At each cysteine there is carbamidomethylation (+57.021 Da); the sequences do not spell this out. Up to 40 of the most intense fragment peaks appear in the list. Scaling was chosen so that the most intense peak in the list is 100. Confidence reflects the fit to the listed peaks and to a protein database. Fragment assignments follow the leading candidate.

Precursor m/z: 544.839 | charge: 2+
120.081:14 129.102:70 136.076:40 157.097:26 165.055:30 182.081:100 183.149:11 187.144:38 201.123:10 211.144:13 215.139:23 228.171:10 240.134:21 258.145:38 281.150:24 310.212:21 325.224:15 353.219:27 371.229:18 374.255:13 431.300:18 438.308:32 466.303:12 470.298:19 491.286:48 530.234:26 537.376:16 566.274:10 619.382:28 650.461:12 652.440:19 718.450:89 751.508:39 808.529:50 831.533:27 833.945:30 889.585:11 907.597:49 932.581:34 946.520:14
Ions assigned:
- 129.102: a2
- 136.076: immonium Y
- 157.097: b2
- 182.081: y1
- 183.149: int(PI-CO)
- 187.144: int(TI-CO)
- 201.123: int(VT)
- 211.144: int(PI)
- 215.139: int(TI)
- 228.171: int(VK)
- 240.134: b3-H2O
- 258.145: b3
- 281.150: y2
- 310.212: int(PIV)
- 325.224: int(VKP)
- 353.219: b4-H2O
- 371.229: b4
- 438.308: int(IVKP)
- 470.298: b5
- 491.286: y4
- 619.382: y5
- 718.450: y6
- 808.529: b8
- 831.533: y7
- 889.585: b9-H2O
- 907.597: b9
- 932.581: y8
Peptide call: GVTIVKPIVY
Est. probability: 0.99
Other possibilities: none close
Mods: none
Chemical formula: C53H89N11O13
Calculated monoisotopic mass: 1087.6641 Da
Taxon: Homo sapiens
Precursor neutral mass: 1087.663 Da

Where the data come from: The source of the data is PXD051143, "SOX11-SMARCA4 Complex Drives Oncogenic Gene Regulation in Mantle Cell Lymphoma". The sample derives from Homo sapiens. For digestion, trypsin was used. The instrument in this experiment was Orbitrap Fusion Lumos; ions were fragmented by HCD.